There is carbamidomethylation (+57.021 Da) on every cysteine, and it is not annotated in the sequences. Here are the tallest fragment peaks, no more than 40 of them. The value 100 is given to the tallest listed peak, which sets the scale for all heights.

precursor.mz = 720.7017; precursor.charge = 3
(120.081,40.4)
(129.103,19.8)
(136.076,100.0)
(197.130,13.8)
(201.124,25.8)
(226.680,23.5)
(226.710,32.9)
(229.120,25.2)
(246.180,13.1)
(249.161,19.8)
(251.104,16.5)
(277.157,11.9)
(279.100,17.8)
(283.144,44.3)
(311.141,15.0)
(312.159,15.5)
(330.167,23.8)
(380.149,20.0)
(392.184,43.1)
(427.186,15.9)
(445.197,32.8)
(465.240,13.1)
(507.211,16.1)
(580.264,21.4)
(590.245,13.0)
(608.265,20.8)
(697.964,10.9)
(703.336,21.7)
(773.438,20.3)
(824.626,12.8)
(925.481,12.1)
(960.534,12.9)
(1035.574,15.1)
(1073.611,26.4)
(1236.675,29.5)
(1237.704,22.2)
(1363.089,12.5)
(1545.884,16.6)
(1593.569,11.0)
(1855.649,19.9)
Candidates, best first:
1) YFGSCPVIYIQGRPFEVK	0.90
Modified residues: only the fixed ones | Theoretical neutral mass: 2159.0874 Da | Precursor error: -1.9 ppm | Backbone bonds with an ion: 6 of 17 | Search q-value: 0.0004 | Protein match: 3'-5' RNA helicase YTHDC2 (YTHDC2, Q9H6S0) | Position in protein: 359-376 | Measured neutral mass: 2159.083 Da
Peaks accounted for: 120.081 [Imm-F], 129.103 [y1-H2O], 136.076 [Imm-Y], 246.180 [y2], 283.144 [a2], 311.141 [b2], 773.438 [y13++], 925.481 [y16++], 960.534 [y8], 1073.611 [y9], 1236.675 [y10], 1545.884 [y13]

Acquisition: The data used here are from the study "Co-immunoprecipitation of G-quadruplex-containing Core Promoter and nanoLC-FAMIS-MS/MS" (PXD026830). Derived from Homo sapiens. The study asks how G-quadruplex structures in core promoter DNA influence transcription by identifying nuclear proteins that bind a biotin-labeled G4-forming core promoter DNA. Pull-downs with HEK293T nuclear extract were done with or without the G4-stabilizing ligand TMPyP4 (20 µM). Sample conditions: strain: HEK293T; material: nuclear extract; extract: pull-down with biotinylated G4-containing core promoter DNA; treatment: TMPyP4; dose: 20 µM. Peptides were generated by digestion with trypsin. The instrument in this experiment was Orbitrap Exploris 480; ions were fragmented by HCD.